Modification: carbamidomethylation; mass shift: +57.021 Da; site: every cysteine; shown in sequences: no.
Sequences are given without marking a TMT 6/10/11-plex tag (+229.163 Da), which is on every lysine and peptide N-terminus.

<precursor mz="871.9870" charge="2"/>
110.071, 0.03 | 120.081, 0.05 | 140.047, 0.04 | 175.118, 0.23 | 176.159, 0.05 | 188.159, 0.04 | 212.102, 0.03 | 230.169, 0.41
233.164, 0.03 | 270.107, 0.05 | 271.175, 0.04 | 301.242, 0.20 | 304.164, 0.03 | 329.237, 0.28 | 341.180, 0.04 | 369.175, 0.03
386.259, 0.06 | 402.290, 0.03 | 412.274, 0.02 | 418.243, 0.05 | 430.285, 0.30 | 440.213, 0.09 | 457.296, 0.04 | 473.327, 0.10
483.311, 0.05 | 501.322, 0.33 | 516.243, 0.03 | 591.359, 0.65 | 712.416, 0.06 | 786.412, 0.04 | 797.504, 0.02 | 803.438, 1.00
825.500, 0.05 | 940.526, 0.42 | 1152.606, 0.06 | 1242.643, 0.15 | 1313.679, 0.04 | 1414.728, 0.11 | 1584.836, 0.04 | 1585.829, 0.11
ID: VTAPNLDPDGVFIR
ID confidence: firm, 99%
Other contenders: none found
Mods: only the fixed ones
Elemental formula: C76[13C]4H128N19[15N]O23
Bonds covered: 8 of 13
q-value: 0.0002
Observed mass: 1741.959 Da
Residues whose order the peaks leave open: P4-N5, P8-D9, G10-I13
Labelled peaks: {"175.118": "y1", "591.359": "y5", "803.438": "y7", "1242.643": "y11", "1313.679": "y12", "1414.728": "y13", "329.237": "b1", "430.285": "b2", "501.322": "b3", "712.416": "b5", "825.500": "b6", "940.526": "b7", "1152.606": "b9", "271.175": "y2-NH3", "418.243": "y3-NH3", "786.412": "y7-NH3", "412.274": "b2-H2O", "483.311": "b3-H2O", "301.242": "a1", "402.290": "a2", "473.327": "a3", "797.504": "a6", "212.102": "int PN", "270.107": "int PDG", "304.164": "int GVF", "369.175": "int PDGV", "440.213": "int PNLD", "516.243": "int PDGVF", "120.081": "F immonium", "230.169": "intact tag"}

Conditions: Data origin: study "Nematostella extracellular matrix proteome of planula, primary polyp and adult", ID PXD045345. The biological material was derived from Nematostella vectensis. The sample: material: decellularized mesoglea (extracellular matrix). Proteins were cut into peptides with trypsin. The spectra were recorded on Q Exactive.